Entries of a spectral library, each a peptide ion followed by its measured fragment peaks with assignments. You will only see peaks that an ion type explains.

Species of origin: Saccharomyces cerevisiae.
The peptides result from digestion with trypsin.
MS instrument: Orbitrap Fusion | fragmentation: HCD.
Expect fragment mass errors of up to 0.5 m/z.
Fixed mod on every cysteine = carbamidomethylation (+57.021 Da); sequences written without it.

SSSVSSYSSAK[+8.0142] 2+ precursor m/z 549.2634
Ion at 924.41, int. 14 <y9 13C>
Ion at 923.42, int. 30 <y9>
Ion at 836.41, int. 20 <y8>
Ion at 738.27, int. 36 <y7 13C>
Ion at 737.38, int. 100 <y7>
Ion at 650.32, int. 19 <y6>
Ion at 563.23, int. 15 <y5>
Ion at 400.14, int. 17 <y4>
Ion at 313.13, int. 19 <y3>
Ion at 244.04, int. 41 <b3-18>
Ion at 226.05, int. 33 <y2>
Ion at 175.05, int. 33 <b2>
Ion at 155.09, int. 14 <y1>
Ion at 146.91, int. 40 <a2>
Ion at 137.08, int. 19 <y1-18>
Certainty: 99%

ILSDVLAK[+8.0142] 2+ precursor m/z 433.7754
Ion at 754.37, int. 18 <y7 13C>
Ion at 753.42, int. 44 <y7>
Ion at 640.33, int. 84 <y6>
Ion at 439.37, int. 8 <y4 13C>
Ion at 438.27, int. 20 <y4>
Ion at 339.22, int. 22 <y3>
Ion at 227.09, int. 16 <b2>
Ion at 226.11, int. 27 <y2>
Ion at 199.12, int. 100 <a2>
Ion at 155.08, int. 26 <y1>
Ion at 137.04, int. 32 <y1-18>
Certainty: 99%

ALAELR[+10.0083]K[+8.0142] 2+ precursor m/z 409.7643
Ion at 747.48, int. 4 <y6>
Ion at 635.36, int. 27 <y5 13C>
Ion at 634.35, int. 96 <y5>
Ion at 616.28, int. 17 <y5-18>
Ion at 564.34, int. 3 <y4 13C>
Ion at 563.34, int. 22 <y4>
Ion at 545.34, int. 5 <y4-18>
Ion at 499.25, int. 6 <b5 13C>
Ion at 498.23, int. 30 <b5>
Ion at 480.20, int. 6 <b5-18>
Ion at 435.20, int. 4 <y3 13C>
Ion at 434.29, int. 28 <y3>
Ion at 416.31, int. 3 <y3-18>
Ion at 374.29, int. 17 <y6^2>
Ion at 321.13, int. 3 <y2>
Ion at 317.61, int. 23 <y5^2>
Ion at 303.15, int. 4 <y2-18>
Ion at 256.09, int. 4 <b3>
Ion at 185.04, int. 38 <b2>
Ion at 167.05, int. 3 <b2-18>
Ion at 157.04, int. 100 <a2>
Ion at 155.05, int. 9 <y1>
Ion at 137.07, int. 13 <y1-18>
Certainty: 99%

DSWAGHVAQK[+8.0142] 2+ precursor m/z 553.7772
Ion at 952.36, int. 6 <b9>
Ion at 905.48, int. 5 <y8 13C>
Ion at 904.47, int. 13 <y8>
Ion at 824.31, int. 6 <b8>
Ion at 753.24, int. 6 <b7>
Ion at 719.38, int. 19 <y7 13C>
Ion at 718.37, int. 61 <y7>
Ion at 654.17, int. 10 <b6>
Ion at 648.34, int. 14 <y6 13C>
Ion at 647.31, int. 53 <y6>
Ion at 590.31, int. 12 <y5>
Ion at 544.89, int. 25 <prec-18^2>
Ion at 496.40, int. 22 <y9^2>
Ion at 460.11, int. 5 <b4>
Ion at 454.15, int. 8 <y4 13C>
Ion at 453.20, int. 43 <y4>
Ion at 436.22, int. 12 <y4-17>
Ion at 389.07, int. 12 <b3>
Ion at 371.06, int. 22 <b3-18>
Ion at 359.72, int. 7 <y7^2>
Ion at 354.18, int. 22 <y3>
Ion at 324.18, int. 8 <y6^2>
Ion at 283.15, int. 8 <y2>
Ion at 266.13, int. 18 <y2-17>
Ion at 265.06, int. 5 <y2-18>
Ion at 203.15, int. 8 <b2>
Ion at 185.10, int. 9 <b2-18>
Ion at 175.02, int. 22 <a2>
Ion at 159.08, int. 100 <imm(W)>
Ion at 155.11, int. 25 <y1>
Ion at 137.07, int. 26 <y1-18>
Certainty: 99%